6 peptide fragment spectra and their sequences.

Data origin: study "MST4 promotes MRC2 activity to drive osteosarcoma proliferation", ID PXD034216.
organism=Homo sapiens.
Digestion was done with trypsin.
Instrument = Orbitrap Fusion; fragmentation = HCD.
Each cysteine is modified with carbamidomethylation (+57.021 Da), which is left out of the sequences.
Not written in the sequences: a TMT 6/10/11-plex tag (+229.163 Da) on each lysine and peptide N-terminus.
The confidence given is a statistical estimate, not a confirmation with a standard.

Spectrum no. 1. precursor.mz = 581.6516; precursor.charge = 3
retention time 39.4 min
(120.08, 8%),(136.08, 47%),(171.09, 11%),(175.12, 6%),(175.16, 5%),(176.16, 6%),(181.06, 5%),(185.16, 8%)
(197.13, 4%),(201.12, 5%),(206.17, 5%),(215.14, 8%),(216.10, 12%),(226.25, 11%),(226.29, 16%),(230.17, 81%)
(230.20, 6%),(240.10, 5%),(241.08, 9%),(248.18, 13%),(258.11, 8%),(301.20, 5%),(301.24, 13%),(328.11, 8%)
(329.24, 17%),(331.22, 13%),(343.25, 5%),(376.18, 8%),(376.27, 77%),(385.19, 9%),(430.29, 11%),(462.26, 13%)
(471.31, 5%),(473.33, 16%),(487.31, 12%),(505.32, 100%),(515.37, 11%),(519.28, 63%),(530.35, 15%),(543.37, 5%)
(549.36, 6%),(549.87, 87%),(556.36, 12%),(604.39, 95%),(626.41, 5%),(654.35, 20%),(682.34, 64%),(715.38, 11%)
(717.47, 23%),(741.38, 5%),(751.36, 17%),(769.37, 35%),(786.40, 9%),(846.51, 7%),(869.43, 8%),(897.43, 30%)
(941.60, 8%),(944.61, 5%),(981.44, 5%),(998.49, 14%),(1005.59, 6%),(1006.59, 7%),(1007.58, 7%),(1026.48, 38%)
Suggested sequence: TMGYSQEIVEK
How sure: 0.99
Other candidates: none found
Labelled peaks: [(136.08, "imm Y"), (216.10, "int. SQ"), (230.17, "tag ion"), (240.10, "int. QE-H2O"), (258.11, "int. QE"), (331.22, "b1"), (376.27, "y1"), (462.26, "b2"), (487.31, "y2-H2O"), (505.32, "y2"), (519.28, "b3"), (604.39, "y3"), (654.35, "a4"), (682.34, "b4"), (717.47, "y4"), (741.38, "a5"), (751.36, "b5-H2O"), (769.37, "b5"), (846.51, "y5"), (869.43, "a6"), (897.43, "b6"), (1026.48, "b7")]

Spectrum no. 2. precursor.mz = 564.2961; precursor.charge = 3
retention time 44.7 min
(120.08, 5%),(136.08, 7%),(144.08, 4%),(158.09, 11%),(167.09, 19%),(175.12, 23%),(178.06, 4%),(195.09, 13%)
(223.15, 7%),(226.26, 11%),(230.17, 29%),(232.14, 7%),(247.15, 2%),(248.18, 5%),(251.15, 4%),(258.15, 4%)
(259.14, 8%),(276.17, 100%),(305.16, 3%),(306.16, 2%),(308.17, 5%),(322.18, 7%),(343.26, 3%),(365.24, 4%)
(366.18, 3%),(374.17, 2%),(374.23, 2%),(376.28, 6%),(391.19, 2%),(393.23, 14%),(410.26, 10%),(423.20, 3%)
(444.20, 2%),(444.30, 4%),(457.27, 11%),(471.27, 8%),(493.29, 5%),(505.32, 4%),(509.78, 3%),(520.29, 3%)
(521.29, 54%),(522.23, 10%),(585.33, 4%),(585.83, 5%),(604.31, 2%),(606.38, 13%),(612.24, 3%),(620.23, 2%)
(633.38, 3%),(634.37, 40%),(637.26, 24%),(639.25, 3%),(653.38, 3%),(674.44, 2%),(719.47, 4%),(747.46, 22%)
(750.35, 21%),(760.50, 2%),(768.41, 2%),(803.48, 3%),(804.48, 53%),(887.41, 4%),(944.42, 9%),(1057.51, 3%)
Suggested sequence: YQLLGHIDMDTR
How sure: 0.99
Other candidates: none found
Labelled peaks: [(136.08, "imm Y"), (158.09, "y1-NH3"), (167.09, "int. GH-CO"), (175.12, "y1"), (195.09, "int. GH"), (223.15, "int. HI-CO"), (230.17, "tag ion"), (251.15, "int. HI"), (258.15, "y2-H2O"), (259.14, "y2-NH3"), (276.17, "y2"), (308.17, "int. LGH"), (365.24, "a1"), (366.18, "int. HID"), (374.17, "y3-NH3"), (391.19, "y3"), (393.23, "b1"), (423.20, "int. GHID"), (444.20, "y7++"), (471.27, "b6++"), (493.29, "a2"), (521.29, "b2"), (585.33, "b8++"), (585.83, "b8++ iso1"), (606.38, "a3"), (620.23, "y5-NH3"), (634.37, "b3"), (637.26, "y5"), (719.47, "a4"), (747.46, "b4"), (750.35, "y6"), (804.48, "b5"), (887.41, "y7"), (944.42, "y8"), (1057.51, "y9")]

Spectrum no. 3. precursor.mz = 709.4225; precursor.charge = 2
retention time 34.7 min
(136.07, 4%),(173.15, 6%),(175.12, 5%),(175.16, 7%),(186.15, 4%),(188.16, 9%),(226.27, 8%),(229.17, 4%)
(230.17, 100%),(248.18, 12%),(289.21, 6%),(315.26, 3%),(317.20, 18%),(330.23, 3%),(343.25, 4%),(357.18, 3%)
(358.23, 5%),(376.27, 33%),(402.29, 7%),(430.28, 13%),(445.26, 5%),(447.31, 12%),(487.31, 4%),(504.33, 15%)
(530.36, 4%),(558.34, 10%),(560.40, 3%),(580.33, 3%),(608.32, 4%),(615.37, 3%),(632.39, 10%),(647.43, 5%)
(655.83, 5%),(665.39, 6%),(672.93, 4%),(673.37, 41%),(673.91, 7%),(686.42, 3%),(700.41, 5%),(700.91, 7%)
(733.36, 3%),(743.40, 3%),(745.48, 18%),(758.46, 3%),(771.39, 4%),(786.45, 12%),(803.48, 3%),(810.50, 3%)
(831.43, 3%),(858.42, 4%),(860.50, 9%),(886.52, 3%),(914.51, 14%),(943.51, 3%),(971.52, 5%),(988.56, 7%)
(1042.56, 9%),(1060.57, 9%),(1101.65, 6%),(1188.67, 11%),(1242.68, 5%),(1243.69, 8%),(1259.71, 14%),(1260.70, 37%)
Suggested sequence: SLQDLQQK
How sure: 0.99
Other candidates: none found
Labelled peaks: [(230.17, "tag ion"), (289.21, "a1"), (317.20, "b1"), (357.18, "int. LQD"), (376.27, "y1"), (402.29, "a2"), (430.28, "b2"), (487.31, "y2-NH3"), (504.33, "y2"), (558.34, "b3"), (615.37, "y3-NH3"), (632.39, "y3"), (673.37, "b4"), (700.41, "precursor-H2O++"), (700.91, "precursor-NH3++"), (745.48, "y4"), (758.46, "a5"), (786.45, "b5"), (860.50, "y5"), (886.52, "a6"), (914.51, "b6"), (988.56, "y6"), (1101.65, "y7")]

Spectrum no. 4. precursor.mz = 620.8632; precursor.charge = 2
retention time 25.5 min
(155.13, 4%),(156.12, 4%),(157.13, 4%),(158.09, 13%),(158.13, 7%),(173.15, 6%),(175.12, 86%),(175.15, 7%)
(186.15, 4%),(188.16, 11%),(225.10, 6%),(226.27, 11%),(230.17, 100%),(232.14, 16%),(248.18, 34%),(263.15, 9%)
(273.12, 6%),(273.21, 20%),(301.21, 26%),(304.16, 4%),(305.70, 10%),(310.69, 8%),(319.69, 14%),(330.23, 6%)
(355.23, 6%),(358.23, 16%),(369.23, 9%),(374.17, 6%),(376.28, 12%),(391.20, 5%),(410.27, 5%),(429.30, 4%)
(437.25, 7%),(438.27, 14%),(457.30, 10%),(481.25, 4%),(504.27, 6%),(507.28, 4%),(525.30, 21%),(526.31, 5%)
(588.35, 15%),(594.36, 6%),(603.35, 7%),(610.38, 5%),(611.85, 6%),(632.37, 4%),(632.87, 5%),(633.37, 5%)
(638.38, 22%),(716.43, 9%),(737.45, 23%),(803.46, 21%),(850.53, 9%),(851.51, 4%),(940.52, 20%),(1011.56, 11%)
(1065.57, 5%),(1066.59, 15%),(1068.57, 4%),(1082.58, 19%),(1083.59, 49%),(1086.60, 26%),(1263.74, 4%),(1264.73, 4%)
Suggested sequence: AHSLVLTDR
How sure: 0.99
Other candidates: none found
Labelled peaks: [(158.09, "y1-NH3"), (175.12, "y1"), (225.10, "int. HS"), (230.17, "tag ion"), (273.12, "y2-NH3"), (273.21, "a1"), (301.21, "b1"), (310.69, "b4-H2O++"), (319.69, "b4++"), (369.23, "b5++"), (374.17, "y3-NH3"), (410.27, "a2"), (437.25, "int. HSLV"), (438.27, "b2"), (504.27, "y4"), (507.28, "b3-H2O"), (525.30, "b3"), (603.35, "y5"), (610.38, "a4"), (611.85, "precursor-H2O++"), (638.38, "b4"), (716.43, "y6"), (737.45, "b5"), (803.46, "y7"), (850.53, "b6"), (940.52, "y8")]

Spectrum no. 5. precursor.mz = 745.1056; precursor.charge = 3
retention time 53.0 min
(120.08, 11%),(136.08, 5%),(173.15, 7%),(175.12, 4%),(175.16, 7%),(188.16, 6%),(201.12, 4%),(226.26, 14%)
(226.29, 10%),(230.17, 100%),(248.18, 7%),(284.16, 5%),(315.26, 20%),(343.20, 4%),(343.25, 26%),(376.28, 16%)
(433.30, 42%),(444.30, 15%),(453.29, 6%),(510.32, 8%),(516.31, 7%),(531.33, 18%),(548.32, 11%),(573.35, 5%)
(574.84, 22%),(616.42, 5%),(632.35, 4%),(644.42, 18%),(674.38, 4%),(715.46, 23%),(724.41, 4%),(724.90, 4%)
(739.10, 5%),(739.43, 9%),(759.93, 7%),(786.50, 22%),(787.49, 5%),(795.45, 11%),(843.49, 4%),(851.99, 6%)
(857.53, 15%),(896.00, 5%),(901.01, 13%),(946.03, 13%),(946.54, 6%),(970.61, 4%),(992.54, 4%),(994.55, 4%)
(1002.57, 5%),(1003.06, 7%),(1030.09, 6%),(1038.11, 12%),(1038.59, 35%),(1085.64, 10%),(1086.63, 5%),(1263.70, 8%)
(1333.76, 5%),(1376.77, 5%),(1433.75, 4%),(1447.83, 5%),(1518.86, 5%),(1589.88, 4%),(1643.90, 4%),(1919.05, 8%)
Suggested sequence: LTSLAAALDENKDGK
How sure: 0.99
Other candidates: none found
Labelled peaks: [(201.12, "int. SL"), (230.17, "tag ion"), (315.26, "a1"), (343.25, "b1"), (376.28, "y1"), (433.30, "y2"), (444.30, "b2"), (453.29, "y4++"), (510.32, "y5++"), (531.33, "b3"), (548.32, "y3"), (574.84, "y6++"), (616.42, "a4"), (632.35, "y7++"), (644.42, "b4"), (715.46, "b5"), (724.41, "y9++"), (739.10, "precursor-H2O+++"), (739.43, "precursor-NH3+++"), (759.93, "y10++"), (786.50, "b6"), (795.45, "y11++"), (843.49, "b12++"), (851.99, "y12++"), (857.53, "b7"), (901.01, "b13++"), (946.03, "y14++"), (970.61, "b8"), (1085.64, "b9"), (1263.70, "y7"), (1376.77, "y8"), (1447.83, "y9"), (1518.86, "y10"), (1589.88, "y11")]

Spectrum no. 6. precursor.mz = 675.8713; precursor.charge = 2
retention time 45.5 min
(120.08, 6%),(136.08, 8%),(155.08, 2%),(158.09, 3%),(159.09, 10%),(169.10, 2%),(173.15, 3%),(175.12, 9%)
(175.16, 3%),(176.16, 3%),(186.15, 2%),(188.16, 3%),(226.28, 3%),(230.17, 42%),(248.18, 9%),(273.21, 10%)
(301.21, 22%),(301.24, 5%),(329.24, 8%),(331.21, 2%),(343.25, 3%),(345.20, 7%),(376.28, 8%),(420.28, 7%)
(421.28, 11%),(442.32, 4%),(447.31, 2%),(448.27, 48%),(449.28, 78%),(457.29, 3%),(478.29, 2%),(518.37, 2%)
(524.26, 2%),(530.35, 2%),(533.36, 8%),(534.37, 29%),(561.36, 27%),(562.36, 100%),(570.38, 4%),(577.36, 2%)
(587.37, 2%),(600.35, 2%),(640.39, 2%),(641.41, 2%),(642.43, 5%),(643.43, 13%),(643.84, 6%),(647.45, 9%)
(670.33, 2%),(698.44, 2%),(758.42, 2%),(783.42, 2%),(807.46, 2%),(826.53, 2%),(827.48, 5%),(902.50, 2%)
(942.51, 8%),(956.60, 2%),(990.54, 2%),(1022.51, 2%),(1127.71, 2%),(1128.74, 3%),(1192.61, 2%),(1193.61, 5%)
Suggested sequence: VQLQEYWR
How sure: 0.90
Other candidates: none found
Labelled peaks: [(136.08, "imm Y"), (158.09, "y1-NH3"), (159.09, "imm W"), (175.12, "y1"), (230.17, "tag ion"), (301.24, "a1"), (329.24, "b1"), (457.29, "b2"), (524.26, "y3"), (570.38, "b3"), (698.44, "b4"), (827.48, "b5"), (990.54, "b6"), (1022.51, "y7")]